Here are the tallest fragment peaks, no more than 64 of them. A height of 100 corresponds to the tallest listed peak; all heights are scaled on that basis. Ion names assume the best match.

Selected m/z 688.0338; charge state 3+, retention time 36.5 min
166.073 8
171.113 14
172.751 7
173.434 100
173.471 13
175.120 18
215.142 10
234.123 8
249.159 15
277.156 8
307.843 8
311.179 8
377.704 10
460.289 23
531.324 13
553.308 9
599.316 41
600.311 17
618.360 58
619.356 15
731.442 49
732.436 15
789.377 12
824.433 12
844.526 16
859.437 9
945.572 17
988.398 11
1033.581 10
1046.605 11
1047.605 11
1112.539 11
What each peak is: 175.120 y1, 460.289 y4, 531.324 y5, 618.360 y6, 731.442 y7, 844.526 y8, 945.572 y9, 1046.605 y10, 171.113 b2, 1047.605 y10 isotope
Proposed sequence: VANGIADDM(+15.99)LTTIISAVSVR
Estimated confidence: 75%
Also possible: VANGIADDM(+15.99)LTTILSAVSVR, probability 15%
Leucine and isoleucine cannot be told apart here.
Precursor neutral mass: 2061.080 Da

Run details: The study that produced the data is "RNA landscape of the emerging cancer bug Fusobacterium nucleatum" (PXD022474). The sample was prepared from Fusobacterium nucleatum subsp. nucleatum ATCC 23726. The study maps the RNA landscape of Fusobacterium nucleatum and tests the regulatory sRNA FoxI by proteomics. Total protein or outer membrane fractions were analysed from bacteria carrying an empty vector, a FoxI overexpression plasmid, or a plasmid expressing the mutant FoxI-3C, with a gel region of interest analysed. Sample conditions: strain: ATCC 23726. Proteins were cut into peptides with trypsin. Instrument and fragmentation method: Orbitrap Fusion, HCD.